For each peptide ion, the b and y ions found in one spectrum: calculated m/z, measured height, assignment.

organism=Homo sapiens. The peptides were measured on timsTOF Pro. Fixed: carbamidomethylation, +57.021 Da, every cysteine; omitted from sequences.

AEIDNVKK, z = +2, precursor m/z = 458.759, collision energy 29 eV
- MZ 201.087; ab 22; id b2
- MZ 374.276; ab 77; id y3
- MZ 488.319; ab 36; id y4
- MZ 603.346; ab 100; id y5
- MZ 642.309; ab 43; id b6
- MZ 716.430; ab 92; id y6
- MZ 770.404; ab 43; id b7
- MZ 845.473; ab 53; id y7

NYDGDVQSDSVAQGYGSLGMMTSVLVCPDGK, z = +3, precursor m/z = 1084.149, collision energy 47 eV
- MZ 204.134; ab 19; id y2
- MZ 278.114; ab 24; id b2
- MZ 319.161; ab 29; id y3
- MZ 393.140; ab 12; id b3
- MZ 416.214; ab 43; id y4
- MZ 450.162; ab 16; id b4
- MZ 565.189; ab 26; id b5
- MZ 576.245; ab 53; id y5
- MZ 603.797; ab 49; id y11++
- MZ 664.257; ab 48; id b6
- MZ 675.313; ab 100; id y6
- MZ 788.397; ab 39; id y7
- MZ 792.316; ab 37; id b7
- MZ 879.348; ab 6; id b8
- MZ 887.466; ab 8; id y8
- MZ 907.928; ab 26; id y17++
- MZ 936.439; ab 28; id y18++
- MZ 974.498; ab 6; id y9
- MZ 994.375; ab 36; id b9
- MZ 1000.468; ab 18; id y19++
- MZ 1035.986; ab 17; id y20++
- MZ 1075.545; ab 24; id y10
- MZ 1081.407; ab 6; id b10
- MZ 1085.521; ab 16; id y21++
- MZ 1180.475; ab 27; id b11
- MZ 1206.586; ab 16; id y11
- MZ 1294.095; ab 6; id y25++
- MZ 1379.571; ab 6; id b13
- MZ 1394.648; ab 23; id y13
- MZ 1599.656; ab 43; id b15

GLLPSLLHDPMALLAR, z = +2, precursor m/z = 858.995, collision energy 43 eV
- MZ 284.197; ab 56; id b3
- MZ 543.361; ab 79; id y5
- MZ 581.366; ab 19; id b6
- MZ 771.455; ab 88; id y7
- MZ 886.482; ab 23; id y8
- MZ 946.536; ab 44; id b9
- MZ 1023.540; ab 19; id y9
- MZ 1043.588; ab 42; id b10
- MZ 1136.625; ab 79; id y10
- MZ 1433.793; ab 100; id y13

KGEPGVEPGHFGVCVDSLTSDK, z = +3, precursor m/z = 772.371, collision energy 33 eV
- MZ 494.746; ab 100; id b10++
- MZ 563.304; ab 20; id y5
- MZ 568.280; ab 33; id b11++
- MZ 646.325; ab 41; id b13++
- MZ 650.336; ab 30; id y6
- MZ 697.352; ab 17; id b7
- MZ 726.340; ab 23; id b14++
- MZ 761.354; ab 46; id y14++
- MZ 765.362; ab 34; id y7
- MZ 809.880; ab 52; id y15++
- MZ 833.388; ab 55; id b16++
- MZ 864.431; ab 44; id y8
- MZ 983.970; ab 28; id b19++
- MZ 1024.462; ab 18; id y9
- MZ 1085.000; ab 42; id b21++
- MZ 1094.005; ab 43; id y21++
- MZ 1135.553; ab 39; id b11

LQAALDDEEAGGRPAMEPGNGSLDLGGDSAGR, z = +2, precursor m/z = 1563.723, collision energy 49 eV
- MZ 390.210; ab 100; id y4
- MZ 619.279; ab 25; id y7
- MZ 727.362; ab 23; id b7
- MZ 732.363; ab 38; id y8
- MZ 985.447; ab 57; id b9
- MZ 1170.527; ab 24; id b12
- MZ 1326.628; ab 11; id b13